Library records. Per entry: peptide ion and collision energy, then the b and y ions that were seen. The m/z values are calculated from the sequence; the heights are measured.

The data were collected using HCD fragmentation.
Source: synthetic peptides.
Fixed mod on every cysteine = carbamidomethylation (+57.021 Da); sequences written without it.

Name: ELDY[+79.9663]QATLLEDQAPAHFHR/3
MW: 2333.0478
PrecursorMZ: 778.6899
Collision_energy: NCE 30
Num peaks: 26
175.119 23 y1
243.134 9 b2
298.656 3 y4^2+
312.178 5 y2
358.161 5 b3
382.701 19 y6^2+
418.220 6 y7^2+
459.246 16 y3
482.249 5 y8^2+
539.763 11 y9^2+
596.305 12 y4
604.284 26 y10^2+
660.826 48 y11^2+
717.368 39 y12^2+
764.395 100 y6
767.892 49 y13^2+
803.410 70 y14^2+
835.432 29 y7
867.440 15 y15^2+
963.491 23 y8
988.954 16 y16^2+
1014.418 4 b8
1046.468 30 y17^2+
1078.518 20 y9
1207.560 24 y10
1320.644 6 y11

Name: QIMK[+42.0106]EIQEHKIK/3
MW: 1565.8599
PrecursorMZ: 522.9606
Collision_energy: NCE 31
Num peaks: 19
147.113 26 y1
242.150 10 b2
260.197 13 y2
263.179 3 y4^2+
373.190 2 b3
388.292 8 y3
391.730 6 y6^2+
448.272 19 y7^2+
512.793 30 y8^2+
525.351 14 y4
597.846 73 y9^2+
654.342 35 b10^2+
663.366 100 y10^2+
672.339 2 b5
710.884 9 b11^2+
719.908 7 y11^2+
782.452 25 y6
895.536 13 y7
1024.579 20 y8

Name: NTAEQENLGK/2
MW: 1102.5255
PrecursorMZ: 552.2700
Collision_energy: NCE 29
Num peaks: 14
147.113 22 y1
204.134 23 y2
216.098 61 b2
287.135 9 b3
317.218 9 y3
416.178 5 b4
431.261 13 y4
444.725 1 y8^2+
495.249 4 y9^2+
560.304 20 y5
688.362 38 y6
817.405 61 y7
888.442 100 y8
989.490 4 y9